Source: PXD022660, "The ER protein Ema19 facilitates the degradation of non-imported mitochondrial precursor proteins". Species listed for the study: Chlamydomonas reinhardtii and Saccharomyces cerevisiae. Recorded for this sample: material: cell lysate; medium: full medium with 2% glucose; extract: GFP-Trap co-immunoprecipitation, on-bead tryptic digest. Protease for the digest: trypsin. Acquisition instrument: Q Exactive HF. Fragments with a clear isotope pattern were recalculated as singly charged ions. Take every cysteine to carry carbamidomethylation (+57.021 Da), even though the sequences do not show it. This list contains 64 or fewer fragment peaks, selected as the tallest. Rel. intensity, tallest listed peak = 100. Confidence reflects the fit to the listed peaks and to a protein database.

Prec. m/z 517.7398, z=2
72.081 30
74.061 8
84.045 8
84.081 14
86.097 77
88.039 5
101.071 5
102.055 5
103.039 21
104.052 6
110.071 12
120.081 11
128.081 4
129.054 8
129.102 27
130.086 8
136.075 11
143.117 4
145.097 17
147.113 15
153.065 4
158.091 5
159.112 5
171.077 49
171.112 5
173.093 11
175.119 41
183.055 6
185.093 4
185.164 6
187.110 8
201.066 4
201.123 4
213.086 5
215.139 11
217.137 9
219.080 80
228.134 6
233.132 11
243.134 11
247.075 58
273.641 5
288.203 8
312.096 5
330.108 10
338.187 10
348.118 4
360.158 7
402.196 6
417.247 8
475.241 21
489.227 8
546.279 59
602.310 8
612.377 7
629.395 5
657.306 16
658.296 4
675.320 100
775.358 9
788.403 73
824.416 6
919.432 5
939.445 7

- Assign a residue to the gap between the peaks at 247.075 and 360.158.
  The peaks are 113.083 apart, matching leucine or isoleucine (L/I) with residue mass 113.084.

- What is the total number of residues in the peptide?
  The peptide has 8 residues.

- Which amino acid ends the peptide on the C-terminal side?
  Arginine (R).

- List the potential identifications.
  DMIEAHYR [99%]

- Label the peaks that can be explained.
  175.119	y1
338.187	y2
475.241	y3
546.279	y4
273.641	y4^2+
675.320	y5
788.403	y6
247.075	b2
360.158	b3
158.091	y1-17
657.306	y5-18
658.296	y5-17
88.039	a1
219.080	a2
215.139	int IE-28
243.134	int IE
84.045	imm. E-18
86.097	imm. L/I
102.055	imm. E
104.052	imm. M
110.071	imm. H
136.075	imm. Y